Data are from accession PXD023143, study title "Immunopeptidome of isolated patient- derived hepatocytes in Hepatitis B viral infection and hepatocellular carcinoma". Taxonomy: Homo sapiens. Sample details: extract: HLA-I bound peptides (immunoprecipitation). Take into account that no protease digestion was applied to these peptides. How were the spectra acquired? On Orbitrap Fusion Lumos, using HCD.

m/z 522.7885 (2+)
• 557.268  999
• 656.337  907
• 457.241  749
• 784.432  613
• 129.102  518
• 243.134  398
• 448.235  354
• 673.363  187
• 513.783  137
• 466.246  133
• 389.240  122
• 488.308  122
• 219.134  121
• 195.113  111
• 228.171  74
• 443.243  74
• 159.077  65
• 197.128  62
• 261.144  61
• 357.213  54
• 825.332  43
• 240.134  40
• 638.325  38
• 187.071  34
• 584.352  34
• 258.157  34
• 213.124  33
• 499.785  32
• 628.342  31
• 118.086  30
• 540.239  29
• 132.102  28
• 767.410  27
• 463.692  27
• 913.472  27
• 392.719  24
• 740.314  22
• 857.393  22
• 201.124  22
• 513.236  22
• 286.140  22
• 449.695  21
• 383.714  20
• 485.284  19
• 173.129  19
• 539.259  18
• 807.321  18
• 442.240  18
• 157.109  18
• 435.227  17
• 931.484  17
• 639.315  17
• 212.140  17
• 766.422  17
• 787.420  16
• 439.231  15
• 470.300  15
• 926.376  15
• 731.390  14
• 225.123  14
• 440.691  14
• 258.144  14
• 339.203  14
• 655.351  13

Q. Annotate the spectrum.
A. 132.102: y1 +L, 261.144: y2 +E, 389.240: y3 +K, 488.308: y4 +V, 787.420: y7 +PSD, 258.157: b2 +RT, 442.240: b4 +PS, 557.268: b5 +D, 656.337: b6 +V, 784.432: b7 +K, 392.719: b7++, 913.472: b8 +E, 457.241: b8++, 243.134: y2-H2O, 470.300: y4-H2O, 539.259: b5-H2O, 540.239: b5-NH3, 638.325: b6-H2O, 639.315: b6-NH3, 766.422: b7-H2O, 767.410: b7-NH3, 383.714: b7-H2O++, 448.235: b8-H2O++, 628.342: a6, 513.783: precursor-H2O++, 228.171: int. VK, 240.134: int. KE-H2O, 258.144: int. KE, 286.140: int. TPS, 339.203: int. VKE-H2O, 357.213: int. VKE

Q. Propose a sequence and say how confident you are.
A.
1. RTPSDVKEL - 99%

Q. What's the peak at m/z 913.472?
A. m/z 913.472 = b8; the first 8 residues (RTPSDVKE), charge 1+.

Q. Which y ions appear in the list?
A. y1, y2, y3, y4 and y7.